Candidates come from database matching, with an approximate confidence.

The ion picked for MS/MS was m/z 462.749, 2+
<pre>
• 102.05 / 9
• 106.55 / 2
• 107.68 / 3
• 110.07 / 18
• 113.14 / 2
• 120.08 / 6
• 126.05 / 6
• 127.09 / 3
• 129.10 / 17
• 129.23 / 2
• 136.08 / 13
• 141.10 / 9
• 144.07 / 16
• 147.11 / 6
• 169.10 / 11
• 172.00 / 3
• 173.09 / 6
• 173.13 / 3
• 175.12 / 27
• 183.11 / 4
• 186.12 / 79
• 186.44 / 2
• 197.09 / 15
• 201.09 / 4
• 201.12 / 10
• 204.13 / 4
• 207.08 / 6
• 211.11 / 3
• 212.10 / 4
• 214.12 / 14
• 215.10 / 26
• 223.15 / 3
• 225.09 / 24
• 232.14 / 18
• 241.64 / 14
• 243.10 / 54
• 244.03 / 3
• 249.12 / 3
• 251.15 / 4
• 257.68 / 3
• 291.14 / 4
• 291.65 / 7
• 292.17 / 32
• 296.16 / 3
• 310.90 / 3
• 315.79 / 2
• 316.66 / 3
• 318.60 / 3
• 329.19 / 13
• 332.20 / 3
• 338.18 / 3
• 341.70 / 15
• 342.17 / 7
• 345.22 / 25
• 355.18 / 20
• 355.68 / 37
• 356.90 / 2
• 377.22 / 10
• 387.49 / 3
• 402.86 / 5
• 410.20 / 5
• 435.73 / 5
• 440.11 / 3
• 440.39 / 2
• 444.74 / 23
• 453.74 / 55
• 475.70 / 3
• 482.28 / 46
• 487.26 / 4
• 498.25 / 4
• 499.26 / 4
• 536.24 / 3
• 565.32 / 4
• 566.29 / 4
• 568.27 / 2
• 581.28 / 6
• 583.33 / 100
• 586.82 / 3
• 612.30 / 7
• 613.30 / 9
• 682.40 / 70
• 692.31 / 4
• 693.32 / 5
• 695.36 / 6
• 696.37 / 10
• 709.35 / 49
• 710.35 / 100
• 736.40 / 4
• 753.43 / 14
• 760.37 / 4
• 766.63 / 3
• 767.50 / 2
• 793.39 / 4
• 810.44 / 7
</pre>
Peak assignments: y1 +R 175.12 | y2 +G 232.14 | y3 +I 345.22 | y4 +H 482.28 | y4²⁺ 241.64 | y5 +T 583.33 | y5²⁺ 292.17 | y6 +V 682.40 | y6²⁺ 341.70 | y7 +A 753.43 | y7²⁺ 377.22 | b2 +[+42.0106]-EA 243.10 | b3 +V 342.17 | y5-H2O 565.32 | y7-NH3 736.40 | b2-H2O 225.09 | b6-H2O²⁺ 338.18 | a1 144.07 | a2 215.10 | parent-H2O²⁺ 453.74 | internal VT-CO 173.13 | internal VT-H2O 183.11 | internal VT 201.12 | internal HI-CO 223.15 | internal HI 251.15 | immonium E 102.05 | immonium H 110.07
Proposed peptide: [+42.0106]-EAVTHIGR
Chance of being right: 99%
Could also be: nothing close
Modified residues: acetylation on the N-terminus | Formula: C39H65N13O13 | Cleavages seen: 7 of 7 | Protein: Eukaryotic translation initiation factor 4E (EIF4E, P06730) | Protein positions: 174-181 | Taxon: Homo sapiens | Measured neutral mass: 923.483 Da | Order not shown by the fragments: none

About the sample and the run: Sample organism: Homo sapiens. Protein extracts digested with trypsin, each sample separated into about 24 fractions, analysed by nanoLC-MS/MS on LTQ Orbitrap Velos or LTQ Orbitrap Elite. Proteolytic enzyme: trypsin. Precursors were fragmented using HCD.